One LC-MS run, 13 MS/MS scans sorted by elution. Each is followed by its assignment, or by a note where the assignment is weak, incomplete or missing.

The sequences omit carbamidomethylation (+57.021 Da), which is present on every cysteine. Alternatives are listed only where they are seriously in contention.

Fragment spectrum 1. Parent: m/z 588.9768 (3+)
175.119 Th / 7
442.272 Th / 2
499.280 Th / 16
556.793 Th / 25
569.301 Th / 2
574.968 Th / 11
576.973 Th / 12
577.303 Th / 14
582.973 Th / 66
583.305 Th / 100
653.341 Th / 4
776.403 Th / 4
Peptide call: GRPARDDAARQEPAVR
How sure: 0.85
Other possibilities: other (0.15)
Mass error: -3.0 ppm | Explained intensity: 85% | Bond coverage: 5 of 15 | Taxon: Pseudomonas putida
Assignments: 175.12 y1, 442.27 y4, 499.28 y9 2+, 556.79 y10 2+, 582.97 parent-H2O 3+, 583.31 parent-NH3 3+, 653.34 b6, 776.40 y14 2+

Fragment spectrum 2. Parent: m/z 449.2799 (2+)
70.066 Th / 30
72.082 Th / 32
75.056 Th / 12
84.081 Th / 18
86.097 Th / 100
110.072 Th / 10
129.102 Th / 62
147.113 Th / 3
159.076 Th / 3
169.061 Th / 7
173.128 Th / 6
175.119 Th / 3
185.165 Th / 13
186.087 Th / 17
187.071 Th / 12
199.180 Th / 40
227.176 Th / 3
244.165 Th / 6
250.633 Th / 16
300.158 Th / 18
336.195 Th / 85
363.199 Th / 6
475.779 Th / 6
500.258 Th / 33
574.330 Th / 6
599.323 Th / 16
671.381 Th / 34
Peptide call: none found

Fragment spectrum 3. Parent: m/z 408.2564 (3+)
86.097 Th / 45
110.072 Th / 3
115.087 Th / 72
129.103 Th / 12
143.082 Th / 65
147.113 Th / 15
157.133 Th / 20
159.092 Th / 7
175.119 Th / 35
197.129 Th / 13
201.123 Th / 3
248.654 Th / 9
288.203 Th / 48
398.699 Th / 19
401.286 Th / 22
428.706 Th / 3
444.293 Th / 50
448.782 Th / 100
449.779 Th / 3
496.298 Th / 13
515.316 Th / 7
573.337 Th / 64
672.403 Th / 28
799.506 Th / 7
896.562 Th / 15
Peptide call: AAALPGVKPTAVK
How sure: 0.90
Mass error: +2.3 ppm | Explained intensity: 50% | Bond coverage: 5 of 12 | Taxon: Pseudomonas putida
Assignments: 86.10 L/I immonium, 115.09 a2, 129.10 y1-H2O, 143.08 b2, 147.11 y1, 201.12 y4-NH3 2+, 448.78 y9 2+, 515.32 y5, 799.51 y8, 896.56 y9

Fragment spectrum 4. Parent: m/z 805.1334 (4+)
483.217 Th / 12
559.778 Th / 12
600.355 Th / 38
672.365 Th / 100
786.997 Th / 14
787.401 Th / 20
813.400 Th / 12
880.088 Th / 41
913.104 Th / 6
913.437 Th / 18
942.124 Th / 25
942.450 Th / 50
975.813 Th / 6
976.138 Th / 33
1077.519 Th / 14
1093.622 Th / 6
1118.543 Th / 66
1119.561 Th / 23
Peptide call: unknown

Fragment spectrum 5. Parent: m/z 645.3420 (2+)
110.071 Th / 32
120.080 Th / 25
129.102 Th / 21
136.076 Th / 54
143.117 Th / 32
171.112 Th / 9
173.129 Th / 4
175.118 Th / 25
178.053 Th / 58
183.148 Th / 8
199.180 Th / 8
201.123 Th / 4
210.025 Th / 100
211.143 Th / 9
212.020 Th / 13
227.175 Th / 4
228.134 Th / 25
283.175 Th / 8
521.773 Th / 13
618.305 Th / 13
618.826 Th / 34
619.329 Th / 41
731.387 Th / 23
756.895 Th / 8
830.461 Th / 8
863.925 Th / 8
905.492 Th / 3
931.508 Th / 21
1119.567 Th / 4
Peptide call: GLGMTVIVEADGK
How sure: 0.98
Mass error: -0.2 ppm | Explained intensity: 25% | Bond coverage: 6 of 12 | Taxon: Pseudomonas putida
Assignments: 129.10 y1-H2O, 143.12 a2, 171.11 b2, 228.13 b3, 618.31 y6, 731.39 y7, 830.46 y8, 931.51 y9, 1119.57 y11

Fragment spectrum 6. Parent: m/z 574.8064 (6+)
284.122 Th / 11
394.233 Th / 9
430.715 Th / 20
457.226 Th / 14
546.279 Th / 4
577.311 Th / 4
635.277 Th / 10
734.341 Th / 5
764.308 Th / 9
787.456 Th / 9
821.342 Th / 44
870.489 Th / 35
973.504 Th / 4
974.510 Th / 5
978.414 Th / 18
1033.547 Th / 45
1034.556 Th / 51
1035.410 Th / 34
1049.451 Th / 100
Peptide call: unassigned

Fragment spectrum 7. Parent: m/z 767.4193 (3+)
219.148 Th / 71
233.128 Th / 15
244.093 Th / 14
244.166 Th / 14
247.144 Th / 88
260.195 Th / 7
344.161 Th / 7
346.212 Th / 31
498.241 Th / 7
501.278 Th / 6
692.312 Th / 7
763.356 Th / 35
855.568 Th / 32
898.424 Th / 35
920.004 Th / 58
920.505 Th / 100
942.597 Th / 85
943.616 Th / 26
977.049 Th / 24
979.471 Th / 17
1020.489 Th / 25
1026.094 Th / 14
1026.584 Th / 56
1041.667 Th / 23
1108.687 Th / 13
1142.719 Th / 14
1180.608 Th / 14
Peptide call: KKYDFSEPYTVSGIQALILK
How sure: 0.90
Mass error: -4.5 ppm | Explained intensity: 24% | Bond coverage: 7 of 19 | Taxon: Pseudomonas putida
Assignments: 260.20 y2, 498.24 b8 2+, 855.57 y8, 898.42 b7, 942.60 y9, 1041.67 y10, 1142.72 y11

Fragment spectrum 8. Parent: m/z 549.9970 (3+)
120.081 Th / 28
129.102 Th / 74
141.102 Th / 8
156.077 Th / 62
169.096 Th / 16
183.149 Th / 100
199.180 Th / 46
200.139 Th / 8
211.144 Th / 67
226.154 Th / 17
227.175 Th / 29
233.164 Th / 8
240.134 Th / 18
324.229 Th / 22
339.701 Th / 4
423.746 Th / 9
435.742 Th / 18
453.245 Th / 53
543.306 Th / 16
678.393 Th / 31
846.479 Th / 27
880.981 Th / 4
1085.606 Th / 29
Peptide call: no peptide assigned

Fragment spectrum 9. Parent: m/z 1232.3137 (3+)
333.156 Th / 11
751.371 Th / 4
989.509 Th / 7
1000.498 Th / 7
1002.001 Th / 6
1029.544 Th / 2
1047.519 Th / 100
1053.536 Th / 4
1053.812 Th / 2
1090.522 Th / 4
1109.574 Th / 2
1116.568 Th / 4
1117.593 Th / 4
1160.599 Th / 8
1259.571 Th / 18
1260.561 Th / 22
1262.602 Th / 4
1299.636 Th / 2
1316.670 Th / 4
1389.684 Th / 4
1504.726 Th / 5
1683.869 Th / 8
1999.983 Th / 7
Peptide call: no reliable match

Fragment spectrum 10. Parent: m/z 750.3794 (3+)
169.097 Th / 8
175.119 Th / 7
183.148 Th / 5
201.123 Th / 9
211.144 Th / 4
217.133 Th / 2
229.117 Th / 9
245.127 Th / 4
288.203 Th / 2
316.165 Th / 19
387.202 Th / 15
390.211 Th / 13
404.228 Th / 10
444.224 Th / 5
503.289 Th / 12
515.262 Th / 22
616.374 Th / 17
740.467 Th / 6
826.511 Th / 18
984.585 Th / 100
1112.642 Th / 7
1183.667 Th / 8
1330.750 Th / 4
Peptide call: not identified

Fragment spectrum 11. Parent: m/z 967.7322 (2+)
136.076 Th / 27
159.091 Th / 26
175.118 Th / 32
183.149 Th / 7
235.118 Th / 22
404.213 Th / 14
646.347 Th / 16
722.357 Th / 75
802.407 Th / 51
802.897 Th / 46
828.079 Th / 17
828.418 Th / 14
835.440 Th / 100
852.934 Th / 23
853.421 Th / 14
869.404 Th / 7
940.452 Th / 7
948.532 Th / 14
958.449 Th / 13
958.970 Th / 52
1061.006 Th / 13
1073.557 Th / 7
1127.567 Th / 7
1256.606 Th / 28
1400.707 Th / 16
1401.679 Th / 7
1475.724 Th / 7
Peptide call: no reliable match

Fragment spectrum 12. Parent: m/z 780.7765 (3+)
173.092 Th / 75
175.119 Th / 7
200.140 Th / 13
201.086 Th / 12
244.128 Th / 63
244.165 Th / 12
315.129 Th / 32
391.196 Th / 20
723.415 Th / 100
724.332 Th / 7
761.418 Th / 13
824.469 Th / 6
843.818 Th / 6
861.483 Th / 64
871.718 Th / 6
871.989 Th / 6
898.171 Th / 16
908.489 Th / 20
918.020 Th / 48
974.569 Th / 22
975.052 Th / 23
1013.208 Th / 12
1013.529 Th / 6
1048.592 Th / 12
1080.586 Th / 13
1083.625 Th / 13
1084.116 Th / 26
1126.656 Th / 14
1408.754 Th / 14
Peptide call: none found

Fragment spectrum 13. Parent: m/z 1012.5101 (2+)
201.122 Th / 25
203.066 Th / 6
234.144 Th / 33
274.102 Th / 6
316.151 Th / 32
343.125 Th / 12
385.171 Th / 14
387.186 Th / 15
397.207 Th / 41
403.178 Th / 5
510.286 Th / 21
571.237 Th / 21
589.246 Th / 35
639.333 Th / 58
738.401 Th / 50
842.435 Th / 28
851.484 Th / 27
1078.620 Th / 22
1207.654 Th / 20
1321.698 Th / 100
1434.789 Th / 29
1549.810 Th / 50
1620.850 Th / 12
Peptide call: not identified

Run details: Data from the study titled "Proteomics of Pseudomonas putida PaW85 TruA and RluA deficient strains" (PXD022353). The sample derives from Pseudomonas putida KT2440. Experimental condition: strain: PaW85 (KT2440 isogenic); material: whole cells; genotype: rluA deletion; medium: M9 glucose + casamino acids; time: mid-log phase. Digestion enzyme: trypsin. The experiment used LTQ Orbitrap XL as its mass spectrometer.